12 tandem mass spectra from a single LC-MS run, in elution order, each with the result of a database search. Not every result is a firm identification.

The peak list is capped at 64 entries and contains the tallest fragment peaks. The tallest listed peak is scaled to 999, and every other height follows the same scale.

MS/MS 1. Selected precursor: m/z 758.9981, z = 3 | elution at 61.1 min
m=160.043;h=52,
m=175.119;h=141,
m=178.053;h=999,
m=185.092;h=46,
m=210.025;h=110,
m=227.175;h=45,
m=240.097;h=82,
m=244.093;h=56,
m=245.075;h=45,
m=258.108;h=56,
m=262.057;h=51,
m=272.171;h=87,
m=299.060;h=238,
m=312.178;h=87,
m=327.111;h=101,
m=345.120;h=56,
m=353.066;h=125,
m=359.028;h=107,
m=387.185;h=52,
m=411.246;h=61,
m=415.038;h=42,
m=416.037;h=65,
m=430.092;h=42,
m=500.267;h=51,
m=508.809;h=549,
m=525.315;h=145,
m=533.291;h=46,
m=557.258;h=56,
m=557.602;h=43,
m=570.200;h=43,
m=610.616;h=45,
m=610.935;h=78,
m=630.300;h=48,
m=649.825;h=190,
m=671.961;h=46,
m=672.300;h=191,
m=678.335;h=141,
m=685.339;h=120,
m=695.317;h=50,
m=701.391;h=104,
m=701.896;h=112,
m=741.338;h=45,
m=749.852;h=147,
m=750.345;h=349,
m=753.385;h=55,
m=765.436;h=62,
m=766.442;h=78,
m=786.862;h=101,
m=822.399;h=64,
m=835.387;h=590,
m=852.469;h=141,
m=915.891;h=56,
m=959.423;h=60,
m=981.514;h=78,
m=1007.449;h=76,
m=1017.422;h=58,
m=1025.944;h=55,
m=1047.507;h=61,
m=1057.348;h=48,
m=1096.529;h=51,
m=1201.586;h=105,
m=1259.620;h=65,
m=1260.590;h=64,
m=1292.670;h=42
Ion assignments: 175.119 y1; 244.093 b3-H2O; 272.171 y2; 327.111 internal PSC(cam)-H2O; 345.120 internal PSC(cam); 525.315 y5; 649.825 y13²⁺; 671.961 y20³⁺; 678.335 y14²⁺; 685.339 y6; 786.862 y16²⁺; 822.399 y7; 835.387 y17²⁺; 1007.449 y20²⁺; 1047.507 y10; 1201.586 y12
Proposed peptides:
1) SSSPSC(cam)PGC(cam)GPPGPGAHC(cam)PGVPR [firm, 99%]
Mods: carbamidomethylation on C6, carbamidomethylation on C9 and carbamidomethylation on C18

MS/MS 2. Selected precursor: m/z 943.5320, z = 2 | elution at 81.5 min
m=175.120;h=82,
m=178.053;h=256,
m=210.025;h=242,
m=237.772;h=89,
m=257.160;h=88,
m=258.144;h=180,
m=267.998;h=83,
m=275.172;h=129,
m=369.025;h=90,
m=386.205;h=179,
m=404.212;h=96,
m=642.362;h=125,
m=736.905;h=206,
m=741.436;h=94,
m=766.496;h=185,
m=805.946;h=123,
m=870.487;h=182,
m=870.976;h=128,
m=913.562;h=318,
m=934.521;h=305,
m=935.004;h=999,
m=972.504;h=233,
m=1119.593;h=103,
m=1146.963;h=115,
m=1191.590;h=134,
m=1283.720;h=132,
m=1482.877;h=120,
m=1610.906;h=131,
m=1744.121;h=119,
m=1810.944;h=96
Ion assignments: 257.160 y2-H2O; 258.144 y2-NH3; 275.172 y2; 386.205 y3-H2O; 404.212 y3; 642.362 b12²⁺; 741.436 b14²⁺; 766.496 b7; 805.946 b15²⁺; 913.562 b8; 934.521 p-NH3²⁺; 972.504 y9; 1283.720 b12; 1610.906 b15
Proposed peptides:
1) RSPVKVVFPSGEVVEQK via the M+1 peak [good, 90%]
Mods: none

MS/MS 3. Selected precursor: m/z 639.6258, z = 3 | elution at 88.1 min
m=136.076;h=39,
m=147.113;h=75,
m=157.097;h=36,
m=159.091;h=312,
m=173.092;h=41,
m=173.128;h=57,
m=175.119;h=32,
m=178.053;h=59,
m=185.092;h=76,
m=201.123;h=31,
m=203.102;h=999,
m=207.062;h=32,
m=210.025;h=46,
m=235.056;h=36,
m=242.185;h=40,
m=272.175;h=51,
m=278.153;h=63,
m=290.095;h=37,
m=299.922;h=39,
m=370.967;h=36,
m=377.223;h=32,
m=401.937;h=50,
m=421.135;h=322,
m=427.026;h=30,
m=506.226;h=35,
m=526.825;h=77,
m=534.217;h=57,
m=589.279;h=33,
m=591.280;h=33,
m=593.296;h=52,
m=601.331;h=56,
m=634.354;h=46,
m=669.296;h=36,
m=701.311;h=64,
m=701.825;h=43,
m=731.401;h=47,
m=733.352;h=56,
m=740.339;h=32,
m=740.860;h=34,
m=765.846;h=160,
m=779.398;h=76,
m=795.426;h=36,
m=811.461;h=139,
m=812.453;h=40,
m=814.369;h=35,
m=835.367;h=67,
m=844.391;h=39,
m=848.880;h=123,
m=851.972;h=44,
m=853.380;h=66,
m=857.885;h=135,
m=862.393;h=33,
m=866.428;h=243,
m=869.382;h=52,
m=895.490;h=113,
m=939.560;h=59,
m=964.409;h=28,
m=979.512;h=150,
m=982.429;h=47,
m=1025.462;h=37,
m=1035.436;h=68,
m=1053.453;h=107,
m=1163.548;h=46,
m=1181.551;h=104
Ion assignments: 159.091 immonium W; 185.092 y2-H2O; 203.102 y2; 207.062 a2; 235.056 b2; 242.185 internal LK; 290.095 internal CW; 421.135 b3; 506.226 a4; 534.217 b4; 733.352 b6; 765.846 b14²⁺; 814.369 b15²⁺; 848.880 b16-H2O²⁺; 857.885 b16²⁺; 862.393 b7
Proposed peptides:
1) MCWLKAEGPGRGDEPSPS [firm, 99%]
Mods: none

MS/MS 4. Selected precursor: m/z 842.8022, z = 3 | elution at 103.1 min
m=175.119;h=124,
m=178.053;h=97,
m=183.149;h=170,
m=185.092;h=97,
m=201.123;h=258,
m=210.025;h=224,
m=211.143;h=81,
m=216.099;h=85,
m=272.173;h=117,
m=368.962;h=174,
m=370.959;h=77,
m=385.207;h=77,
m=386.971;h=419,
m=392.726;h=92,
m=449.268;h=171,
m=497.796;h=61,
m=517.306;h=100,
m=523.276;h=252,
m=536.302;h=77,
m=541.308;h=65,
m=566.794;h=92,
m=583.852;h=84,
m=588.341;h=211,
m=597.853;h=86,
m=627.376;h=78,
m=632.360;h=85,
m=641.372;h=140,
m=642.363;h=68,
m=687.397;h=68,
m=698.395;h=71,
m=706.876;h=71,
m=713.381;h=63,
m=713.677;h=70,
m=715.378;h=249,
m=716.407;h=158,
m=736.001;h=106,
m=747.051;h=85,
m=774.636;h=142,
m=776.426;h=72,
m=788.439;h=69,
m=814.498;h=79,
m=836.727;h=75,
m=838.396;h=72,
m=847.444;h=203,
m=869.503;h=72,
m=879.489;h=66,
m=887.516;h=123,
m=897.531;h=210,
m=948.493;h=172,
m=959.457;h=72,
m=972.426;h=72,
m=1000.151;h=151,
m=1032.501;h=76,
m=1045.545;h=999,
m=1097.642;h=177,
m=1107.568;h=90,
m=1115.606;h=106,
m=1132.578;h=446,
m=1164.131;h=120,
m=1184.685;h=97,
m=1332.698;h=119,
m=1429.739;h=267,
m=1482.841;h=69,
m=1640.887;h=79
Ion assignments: 175.119 y1; 183.149 internal LP-CO; 185.092 internal PS; 201.123 b2; 211.143 internal LP; 385.207 internal PSLS; 517.306 y5; 523.276 y10²⁺; 566.794 y11²⁺; 588.341 y6; 597.853 b11²⁺; 632.360 b12-H2O²⁺; 641.372 b12²⁺; 687.397 internal PPHQKV; 698.395 y7-H2O; 715.378 y14²⁺; 716.407 y7; 788.439 b7; 847.444 y8; 869.503 b8-H2O; 887.516 b8; 948.493 y9; 1045.545 y10; 1097.642 b10; 1132.578 y11; 1332.698 y13; 1429.739 y14
Proposed peptides:
1) SLPPHQKVPLPSLSPTMQAGTIAR [firm, 99%]
Mods: none

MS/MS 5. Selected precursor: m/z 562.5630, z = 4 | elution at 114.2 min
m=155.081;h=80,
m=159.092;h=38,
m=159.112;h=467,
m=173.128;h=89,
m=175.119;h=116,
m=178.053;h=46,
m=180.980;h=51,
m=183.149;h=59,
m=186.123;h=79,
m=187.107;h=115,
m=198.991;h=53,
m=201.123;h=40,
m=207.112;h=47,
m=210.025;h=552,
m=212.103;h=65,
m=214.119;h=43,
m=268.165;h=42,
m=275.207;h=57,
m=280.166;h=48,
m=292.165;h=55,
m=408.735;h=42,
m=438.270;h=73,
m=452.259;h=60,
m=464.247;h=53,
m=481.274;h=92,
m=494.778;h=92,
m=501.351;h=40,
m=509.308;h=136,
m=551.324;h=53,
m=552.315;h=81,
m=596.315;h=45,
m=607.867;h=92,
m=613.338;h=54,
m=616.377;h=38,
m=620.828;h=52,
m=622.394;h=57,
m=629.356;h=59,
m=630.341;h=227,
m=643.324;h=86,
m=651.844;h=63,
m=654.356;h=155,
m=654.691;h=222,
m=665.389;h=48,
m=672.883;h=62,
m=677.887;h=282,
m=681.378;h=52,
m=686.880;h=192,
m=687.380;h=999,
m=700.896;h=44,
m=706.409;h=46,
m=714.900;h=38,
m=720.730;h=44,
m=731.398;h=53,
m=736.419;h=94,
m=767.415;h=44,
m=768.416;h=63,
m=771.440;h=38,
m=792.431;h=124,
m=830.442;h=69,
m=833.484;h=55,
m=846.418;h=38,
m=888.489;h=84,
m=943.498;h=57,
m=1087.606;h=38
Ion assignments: 159.112 a2; 175.119 y1; 187.107 b2; 268.165 b3-H2O; 494.778 y8²⁺; 551.324 y9²⁺; 607.867 y10²⁺; 620.828 b12-H2O²⁺; 654.356 y17³⁺; 654.691 y17³⁺ 13C; 687.380 y18³⁺; 700.896 y12²⁺; 736.419 y13²⁺; 943.498 b17²⁺
Proposed peptides:
1) SVVARFDAGELITQRELVSR via the M+1 peak [good, 90%]
Mods: none

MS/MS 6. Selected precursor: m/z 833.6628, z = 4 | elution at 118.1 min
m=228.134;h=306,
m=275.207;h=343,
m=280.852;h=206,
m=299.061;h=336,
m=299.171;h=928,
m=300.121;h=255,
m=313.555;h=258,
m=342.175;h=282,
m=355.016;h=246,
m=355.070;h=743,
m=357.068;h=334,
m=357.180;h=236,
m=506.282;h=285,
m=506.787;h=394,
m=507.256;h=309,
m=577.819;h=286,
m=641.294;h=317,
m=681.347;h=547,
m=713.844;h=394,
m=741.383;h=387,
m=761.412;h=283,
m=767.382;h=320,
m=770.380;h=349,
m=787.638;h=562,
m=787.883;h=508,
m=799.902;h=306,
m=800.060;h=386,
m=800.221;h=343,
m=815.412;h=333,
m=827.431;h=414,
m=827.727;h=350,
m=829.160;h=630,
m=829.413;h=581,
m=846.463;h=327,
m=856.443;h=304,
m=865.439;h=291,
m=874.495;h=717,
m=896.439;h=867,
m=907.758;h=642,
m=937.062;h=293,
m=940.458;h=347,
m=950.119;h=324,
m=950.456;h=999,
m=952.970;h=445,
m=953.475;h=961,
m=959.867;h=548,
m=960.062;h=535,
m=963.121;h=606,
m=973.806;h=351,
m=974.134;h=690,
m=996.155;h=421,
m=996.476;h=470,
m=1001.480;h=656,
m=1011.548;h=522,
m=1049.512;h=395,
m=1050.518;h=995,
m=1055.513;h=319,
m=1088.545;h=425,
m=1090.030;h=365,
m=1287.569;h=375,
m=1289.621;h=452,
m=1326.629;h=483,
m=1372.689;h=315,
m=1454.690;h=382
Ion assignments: 275.207 y2; 299.171 b3; 506.282 y9²⁺; 506.787 y9²⁺ 13C; 681.347 y18³⁺; 713.844 b13²⁺; 770.380 b14²⁺; 829.160 p-NH3⁴⁺; 829.413 p-NH3⁴⁺ 13C; 874.495 y8; 896.439 y16²⁺; 950.119 y25³⁺; 950.456 y25³⁺ 13C; 952.970 y17²⁺; 953.475 y17²⁺ 13C; 973.806 y26³⁺; 974.134 y26³⁺ 13C; 1011.548 y9; 1049.512 y28³⁺; 1289.621 b12
Proposed peptides:
1) AINLAKSEMEMAHLYSLC(cam)DAAHAQTEVAKK via the M+1 peak [good, 90%]
Mods: carbamidomethylation on C18

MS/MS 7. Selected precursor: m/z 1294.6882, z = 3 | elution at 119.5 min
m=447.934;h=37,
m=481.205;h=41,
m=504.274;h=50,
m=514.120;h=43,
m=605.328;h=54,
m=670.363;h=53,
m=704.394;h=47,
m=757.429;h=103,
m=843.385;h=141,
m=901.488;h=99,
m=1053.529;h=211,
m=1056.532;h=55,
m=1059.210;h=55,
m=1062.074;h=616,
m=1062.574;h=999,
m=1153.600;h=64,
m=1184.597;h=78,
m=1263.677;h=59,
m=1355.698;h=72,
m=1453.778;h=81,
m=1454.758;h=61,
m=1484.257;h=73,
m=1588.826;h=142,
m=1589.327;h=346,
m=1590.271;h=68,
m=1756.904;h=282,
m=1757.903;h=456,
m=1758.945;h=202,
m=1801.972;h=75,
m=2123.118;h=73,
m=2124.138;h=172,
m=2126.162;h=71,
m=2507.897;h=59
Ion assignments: 605.328 b5; 670.363 internal PPQPHI; 704.394 b6; 757.429 y7; 901.488 y17²⁺; 1056.532 y10; 1062.574 y20²⁺; 1355.698 y13; 1454.758 y14; 1588.826 y31²⁺; 1589.327 y31²⁺ 13C; 1756.904 b17; 1757.903 b17 13C; 1801.972 y17; 2124.138 y20
Proposed peptides:
1) VTIYQVPLPKDSTGAADPPQPHIVGIQ(deam)SPDQQAALAR via the M+2 peak [speculative, 30%]
2) VTIYQVPLPKDSTGAADPPQPHIVGIQSPDQQAALAR via the M+3 peak [speculative, 25%]
The extra dalton could be deamidation or an isotope peak.

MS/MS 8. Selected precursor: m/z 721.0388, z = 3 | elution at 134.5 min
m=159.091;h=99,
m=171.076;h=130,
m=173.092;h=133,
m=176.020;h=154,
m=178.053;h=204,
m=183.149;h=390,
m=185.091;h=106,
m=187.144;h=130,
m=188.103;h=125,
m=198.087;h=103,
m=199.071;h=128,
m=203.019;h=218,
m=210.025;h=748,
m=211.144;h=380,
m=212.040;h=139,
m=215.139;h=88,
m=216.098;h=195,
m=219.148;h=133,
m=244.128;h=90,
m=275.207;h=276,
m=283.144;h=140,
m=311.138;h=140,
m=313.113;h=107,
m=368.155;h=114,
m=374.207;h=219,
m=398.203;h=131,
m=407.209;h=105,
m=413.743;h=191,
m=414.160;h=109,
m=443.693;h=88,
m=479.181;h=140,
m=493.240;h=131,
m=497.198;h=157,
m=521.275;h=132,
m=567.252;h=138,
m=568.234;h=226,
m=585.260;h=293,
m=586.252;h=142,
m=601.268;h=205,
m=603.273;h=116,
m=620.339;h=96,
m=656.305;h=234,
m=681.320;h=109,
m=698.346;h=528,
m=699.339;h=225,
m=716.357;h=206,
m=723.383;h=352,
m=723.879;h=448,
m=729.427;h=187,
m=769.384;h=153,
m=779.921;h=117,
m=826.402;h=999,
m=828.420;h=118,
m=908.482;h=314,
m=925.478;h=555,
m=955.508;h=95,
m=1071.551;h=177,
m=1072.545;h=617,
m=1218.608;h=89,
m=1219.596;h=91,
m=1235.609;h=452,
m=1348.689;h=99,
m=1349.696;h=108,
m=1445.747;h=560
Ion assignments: 173.092 internal TA; 183.149 internal LP-CO; 188.103 a2; 198.087 b2-H2O; 199.071 b2-NH3; 211.144 internal LP; 216.098 b2; 244.128 internal DK; 275.207 y2; 283.144 internal YF-CO; 311.138 internal YF; 313.113 b4-NH3; 374.207 internal PLY; 414.160 b5-NH3; 493.240 y4; 521.275 internal PLYF; 585.260 b7-H2O; 586.252 b7-NH3; 603.273 b7; 620.339 internal PLYFV; 656.305 y5; 698.346 b8-H2O; 716.357 b8; 723.383 y12²⁺; 723.879 y12²⁺ 13C; 769.384 y6; 779.921 y13²⁺; 826.402 y7; 908.482 b10-H2O; 925.478 y8; 1071.551 b11-H2O; 1072.545 y9; 1218.608 b12-H2O; 1219.596 b12-NH3; 1235.609 y10; 1348.689 y11; 1349.696 y11 13C; 1445.747 y12
Proposed peptides:
1) QSGGTTALPLYFVGLYCDKK [firm, 99%]
Mods: none

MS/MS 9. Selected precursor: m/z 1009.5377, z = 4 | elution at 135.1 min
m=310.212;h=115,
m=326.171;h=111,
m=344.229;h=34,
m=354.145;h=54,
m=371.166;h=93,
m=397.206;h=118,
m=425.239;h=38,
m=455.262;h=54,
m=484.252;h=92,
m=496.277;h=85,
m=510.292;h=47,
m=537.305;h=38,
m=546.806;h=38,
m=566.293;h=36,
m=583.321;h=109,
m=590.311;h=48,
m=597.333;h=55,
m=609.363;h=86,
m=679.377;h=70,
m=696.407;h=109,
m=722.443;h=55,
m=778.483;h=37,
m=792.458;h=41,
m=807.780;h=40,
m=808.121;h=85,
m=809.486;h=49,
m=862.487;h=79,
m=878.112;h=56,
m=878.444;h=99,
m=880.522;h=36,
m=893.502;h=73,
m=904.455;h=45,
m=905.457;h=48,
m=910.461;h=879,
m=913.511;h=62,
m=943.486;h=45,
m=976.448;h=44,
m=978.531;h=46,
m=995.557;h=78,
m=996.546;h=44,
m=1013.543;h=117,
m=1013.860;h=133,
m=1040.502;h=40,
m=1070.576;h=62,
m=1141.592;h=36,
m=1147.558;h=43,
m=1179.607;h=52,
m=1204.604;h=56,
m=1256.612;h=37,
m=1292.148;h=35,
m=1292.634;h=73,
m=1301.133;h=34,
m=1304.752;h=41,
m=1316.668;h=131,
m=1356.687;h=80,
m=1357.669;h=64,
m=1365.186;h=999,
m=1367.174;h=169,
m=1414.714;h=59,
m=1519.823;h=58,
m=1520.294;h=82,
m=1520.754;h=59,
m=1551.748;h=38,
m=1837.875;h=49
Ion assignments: 310.212 internal PLV; 326.171 internal DPL; 371.166 internal NQQ; 397.206 internal LADP; 425.239 internal DPLV; 455.262 b4; 484.252 internal NQQL; 537.305 internal PPQLT; 546.806 y10²⁺; 566.293 b5-NH3; 583.321 b5; 590.311 y11²⁺; 679.377 b6-NH3; 696.407 b6; 792.458 b7-NH3; 809.486 b7; 878.112 y23³⁺; 878.444 y23³⁺ 13C; 880.522 b8; 910.461 y24³⁺; 943.486 y25³⁺; 976.448 y17²⁺; 978.531 b9-NH3; 995.557 b9; 1013.543 y27³⁺; 1040.502 y18²⁺; 1147.558 y20²⁺; 1179.607 y11; 1304.752 b12; 1316.668 y23²⁺; 1356.687 y24-NH3²⁺; 1365.186 y24²⁺; 1414.714 y25²⁺
Proposed peptides:
1) LVNQQLLADPLVPPQLTIKDFYMTDSISRASQTMAK via the M+2 peak [good, 90%]
Mods: none

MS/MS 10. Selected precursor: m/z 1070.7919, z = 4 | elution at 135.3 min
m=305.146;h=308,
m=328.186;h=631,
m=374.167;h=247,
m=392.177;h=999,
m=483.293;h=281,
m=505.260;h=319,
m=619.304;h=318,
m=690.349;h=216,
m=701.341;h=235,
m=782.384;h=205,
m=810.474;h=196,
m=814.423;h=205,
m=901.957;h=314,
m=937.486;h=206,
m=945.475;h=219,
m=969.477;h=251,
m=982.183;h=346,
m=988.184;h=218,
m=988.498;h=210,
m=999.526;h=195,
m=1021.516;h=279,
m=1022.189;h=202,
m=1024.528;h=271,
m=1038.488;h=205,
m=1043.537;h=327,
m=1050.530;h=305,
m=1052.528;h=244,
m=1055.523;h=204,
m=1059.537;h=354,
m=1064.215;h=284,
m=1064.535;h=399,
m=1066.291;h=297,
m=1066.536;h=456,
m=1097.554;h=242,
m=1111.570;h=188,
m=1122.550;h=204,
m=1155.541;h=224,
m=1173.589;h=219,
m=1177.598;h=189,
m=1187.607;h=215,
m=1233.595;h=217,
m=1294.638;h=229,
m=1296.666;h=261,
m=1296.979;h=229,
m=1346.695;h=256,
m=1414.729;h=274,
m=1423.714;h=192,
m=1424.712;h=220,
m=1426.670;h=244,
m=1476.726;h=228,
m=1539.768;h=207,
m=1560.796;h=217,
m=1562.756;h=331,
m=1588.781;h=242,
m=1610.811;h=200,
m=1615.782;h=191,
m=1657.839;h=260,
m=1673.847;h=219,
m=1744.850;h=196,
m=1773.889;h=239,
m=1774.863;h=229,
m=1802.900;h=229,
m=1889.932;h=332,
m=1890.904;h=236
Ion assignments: 305.146 y3; 328.186 b3; 374.167 y4-H2O; 392.177 y4; 483.293 internal PVTGK; 505.260 y5; 619.304 y6; 690.349 b14-H2O²⁺; 810.474 b8; 901.957 b17²⁺; 945.475 b18²⁺; 988.498 y37⁴⁺; 1050.530 b20²⁺; 1177.598 b12-H2O; 1294.638 b25-NH3²⁺; 1296.666 b13; 1414.729 y13-H2O; 1423.714 b27²⁺; 1560.796 b15; 1673.847 b16; 1773.889 b33²⁺; 1802.900 b17; 1889.932 b18
Proposed peptides:
1) VIDPVTGKPC(cam)AGTTYLESPLSSETTQLSKNLEELNISSAQ via the M+2 peak [fair, 75%]
2) VIDPVTGKPC(cam)AGTTYLESPLSSETTQLSKN(deam)LEELNISSAQ via the M+1 peak [speculative, 10%]
The extra dalton could be deamidation or an isotope peak.

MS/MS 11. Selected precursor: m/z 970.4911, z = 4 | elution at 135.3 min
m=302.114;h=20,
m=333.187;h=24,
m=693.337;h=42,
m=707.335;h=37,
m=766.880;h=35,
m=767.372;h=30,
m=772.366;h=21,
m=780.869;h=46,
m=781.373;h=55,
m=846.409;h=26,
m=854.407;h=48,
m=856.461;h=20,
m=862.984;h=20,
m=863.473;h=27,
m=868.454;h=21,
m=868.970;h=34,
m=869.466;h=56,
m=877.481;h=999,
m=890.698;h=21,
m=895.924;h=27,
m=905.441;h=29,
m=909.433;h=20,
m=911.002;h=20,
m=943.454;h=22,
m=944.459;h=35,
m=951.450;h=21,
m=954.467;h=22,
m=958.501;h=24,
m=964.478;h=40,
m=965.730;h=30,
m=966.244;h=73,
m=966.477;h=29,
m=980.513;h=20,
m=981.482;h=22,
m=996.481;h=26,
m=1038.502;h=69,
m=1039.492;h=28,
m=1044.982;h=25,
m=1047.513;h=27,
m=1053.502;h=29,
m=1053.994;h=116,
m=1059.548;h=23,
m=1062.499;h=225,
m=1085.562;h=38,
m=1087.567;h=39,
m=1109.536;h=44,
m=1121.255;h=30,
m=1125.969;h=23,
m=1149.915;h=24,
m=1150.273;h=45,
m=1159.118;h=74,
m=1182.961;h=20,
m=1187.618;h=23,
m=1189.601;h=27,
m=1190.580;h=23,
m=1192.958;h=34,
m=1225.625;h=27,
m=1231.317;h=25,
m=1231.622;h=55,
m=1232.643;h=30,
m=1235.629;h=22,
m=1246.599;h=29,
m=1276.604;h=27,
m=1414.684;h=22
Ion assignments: 302.114 b2; 333.187 y3; 707.335 b12²⁺; 772.366 b13-NH3²⁺; 780.869 b13²⁺; 781.373 b13²⁺ 13C; 854.407 b14²⁺; 868.970 y15-NH3²⁺; 869.466 y15-NH3²⁺ 13C; 877.481 y15²⁺; 895.924 b15-H2O²⁺; 954.467 b16²⁺; 965.730 p-NH3⁴⁺; 996.481 b17-NH3²⁺; 1047.513 y9; 1053.502 b18-H2O²⁺; 1053.994 b18-NH3²⁺; 1062.499 b18²⁺; 1085.562 y19²⁺; 1149.915 y30³⁺; 1159.118 y20²⁺; 1232.643 y21²⁺; 1276.604 b11
Proposed peptides:
1) WDQSTFIGRANHFFTVTDPRNILLTNEQLESAR via the M+2 peak [good, 90%]
Mods: none

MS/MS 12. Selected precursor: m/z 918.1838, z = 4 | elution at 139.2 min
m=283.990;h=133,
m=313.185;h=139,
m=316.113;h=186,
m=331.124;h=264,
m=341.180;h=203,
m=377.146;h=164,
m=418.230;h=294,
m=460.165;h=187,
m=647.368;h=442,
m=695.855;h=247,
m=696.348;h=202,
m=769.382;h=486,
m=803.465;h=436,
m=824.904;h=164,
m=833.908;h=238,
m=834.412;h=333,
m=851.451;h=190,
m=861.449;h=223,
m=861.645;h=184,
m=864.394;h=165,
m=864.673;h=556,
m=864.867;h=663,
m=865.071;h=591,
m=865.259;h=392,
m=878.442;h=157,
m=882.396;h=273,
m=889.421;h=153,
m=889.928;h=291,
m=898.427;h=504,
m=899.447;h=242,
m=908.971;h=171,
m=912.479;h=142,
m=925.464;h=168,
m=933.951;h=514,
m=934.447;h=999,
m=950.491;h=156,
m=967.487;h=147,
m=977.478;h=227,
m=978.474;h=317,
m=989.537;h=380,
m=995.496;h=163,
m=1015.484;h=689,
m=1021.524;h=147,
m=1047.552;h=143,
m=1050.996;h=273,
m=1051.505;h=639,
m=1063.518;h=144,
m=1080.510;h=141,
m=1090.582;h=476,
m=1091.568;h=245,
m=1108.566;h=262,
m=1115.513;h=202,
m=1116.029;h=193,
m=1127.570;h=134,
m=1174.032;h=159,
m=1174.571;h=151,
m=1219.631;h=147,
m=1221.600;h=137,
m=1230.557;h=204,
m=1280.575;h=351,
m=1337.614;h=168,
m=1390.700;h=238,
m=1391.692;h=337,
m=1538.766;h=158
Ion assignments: 316.113 internal DEA; 331.124 internal TND; 341.180 b4-H2O; 377.146 internal FDN; 418.230 y4; 460.165 internal TNDE; 647.368 y6; 695.855 y13²⁺; 769.382 y14²⁺; 803.465 y8; 824.904 y15-H2O²⁺; 833.908 y15²⁺; 834.412 y15²⁺ 13C; 864.394 b8-H2O; 882.396 b8; 889.421 y16-H2O²⁺; 889.928 y16-NH3²⁺; 898.427 y16²⁺; 933.951 y17²⁺; 934.447 y17²⁺ 13C; 967.487 a9; 977.478 b9-H2O; 978.474 y26³⁺; 989.537 y9; 995.496 b9; 1015.484 y18²⁺; 1050.996 y19²⁺; 1051.505 y19²⁺ 13C; 1090.582 y10; 1108.566 b10; 1115.513 y20²⁺; 1219.631 y11; 1280.575 y23²⁺; 1390.700 y13; 1391.692 y13 13C
Proposed peptides:
1) SGTIFDNFLITNDEAYAEEFGNETWGVTKAAEK via the M+2 peak [good, 95%]
Mods: none

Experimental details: Species listed for the study: Homo sapiens and Mus musculus. Proteins were digested with trypsin. What were the spectra measured on? Q Exactive.